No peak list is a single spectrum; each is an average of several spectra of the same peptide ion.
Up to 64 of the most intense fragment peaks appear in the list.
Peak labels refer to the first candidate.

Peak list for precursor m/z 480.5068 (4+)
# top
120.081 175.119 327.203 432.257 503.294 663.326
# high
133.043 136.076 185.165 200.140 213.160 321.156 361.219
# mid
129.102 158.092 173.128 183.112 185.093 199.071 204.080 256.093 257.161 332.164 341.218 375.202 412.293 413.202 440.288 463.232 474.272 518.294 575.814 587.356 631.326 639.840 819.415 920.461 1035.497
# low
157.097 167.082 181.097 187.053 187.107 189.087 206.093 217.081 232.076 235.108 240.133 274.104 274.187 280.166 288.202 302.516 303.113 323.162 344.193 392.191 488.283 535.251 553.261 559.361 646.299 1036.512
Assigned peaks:
120.08: immonium F
129.10: int GV-CO
133.04: immonium C(cam)
157.10: int GV
158.09: y1-NH3
167.08: int PS-H2O
175.12: y1
185.09: int PS
185.17: a2
187.11: int SV
189.09: int DT-CO
199.07: int DT-H2O
204.08: int C[Carbamidomethyl]A-CO
213.16: b2
217.08: int DT
232.08: int C[Carbamidomethyl]A
256.09: int DTG-H2O
257.16: y2-NH3
274.10: int DTG
274.19: y2
303.11: int C[Carbamidomethyl]AA
323.16: y6-H2O^2
327.20: b3
332.16: y6^2
341.22: int LNI
344.19: y3-NH3
361.22: y3
375.20: int NIF
412.29: a4
413.20: int PSID
432.26: y4
440.29: b4
488.28: int LNIF
503.29: y5
559.36: a5
587.36: b5
646.30: y6-NH3
663.33: y6
819.42: y8
920.46: y9
1035.50: y10
1036.51: y10 M+1
Interpretation: VLNIFPSIDTGVC[Carbamidomethyl]AASVR, 0.99
Modified residues: carbamidomethylation on C13 | Formula: C84H139N23O26S | Backbone bonds with an ion: 13 of 17 | From protein: Thiol peroxidase (tpx, P0A862) | Protein's organism: Escherichia coli | Order not shown by the fragments: V1-L2, P6-I8, G11-V12

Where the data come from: The sample under study is from Escherichia coli. The experiment used HCD for fragmentation.